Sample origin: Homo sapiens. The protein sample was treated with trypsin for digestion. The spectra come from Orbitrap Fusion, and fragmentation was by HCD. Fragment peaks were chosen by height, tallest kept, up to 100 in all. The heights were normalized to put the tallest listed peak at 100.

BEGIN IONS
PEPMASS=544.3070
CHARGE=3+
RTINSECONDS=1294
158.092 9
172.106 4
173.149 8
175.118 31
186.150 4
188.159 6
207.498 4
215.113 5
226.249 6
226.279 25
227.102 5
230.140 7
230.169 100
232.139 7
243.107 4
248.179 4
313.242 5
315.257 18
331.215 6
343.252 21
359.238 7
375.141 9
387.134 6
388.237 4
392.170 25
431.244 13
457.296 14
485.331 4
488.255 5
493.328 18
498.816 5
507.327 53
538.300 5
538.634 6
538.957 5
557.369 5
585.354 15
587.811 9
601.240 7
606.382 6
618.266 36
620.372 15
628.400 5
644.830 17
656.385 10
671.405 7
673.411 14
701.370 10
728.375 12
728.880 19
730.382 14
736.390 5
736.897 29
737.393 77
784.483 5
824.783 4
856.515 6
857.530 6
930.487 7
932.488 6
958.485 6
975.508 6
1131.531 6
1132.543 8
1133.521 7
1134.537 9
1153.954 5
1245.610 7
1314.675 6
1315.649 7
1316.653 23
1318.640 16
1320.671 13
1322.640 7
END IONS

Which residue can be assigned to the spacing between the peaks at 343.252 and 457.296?
Peak-to-peak difference 114.044; matches asparagine (N), residue mass 114.043.

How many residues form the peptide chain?
10 residues.

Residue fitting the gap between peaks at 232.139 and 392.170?
The interval measures 160.031 and matches cysteine (C) with carbamidomethylation, residue mass 160.031.

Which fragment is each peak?
175.118 [y1] | 232.139 [y2] | 392.170 [y3] | 618.266 [y5] | 587.811 [y8²⁺] | 644.830 [y9²⁺] | 343.252 [b1] | 457.296 [b2] | 585.354 [b3] | 656.385 [b4] | 507.327 [b5²⁺] | 620.372 [b7²⁺] | 158.092 [y1-NH3] | 215.113 [y2-NH3] | 375.141 [y3-NH3] | 601.240 [y5-NH3] | 958.485 [y6-NH3] | 498.816 [b5-NH3²⁺] | 315.257 [a1] | 538.300 [parent-H2O³⁺] | 538.634 [parent-NH3³⁺] | 387.134 [PEC[+57.0215] internal] | 671.405 [NQAK[+229.1629] internal] | 230.169 [tag ion]

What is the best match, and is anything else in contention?
* [+229.1629]-INQAK[+229.1629]PEC[+57.0215]GR, probability 99%

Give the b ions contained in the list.
b1, b2, b3, b4, b5 and b7.

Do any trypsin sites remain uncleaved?
No site was missed.

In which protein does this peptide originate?
Protein ECT2 (ECT2, Q9H8V3), residues 577 to 586.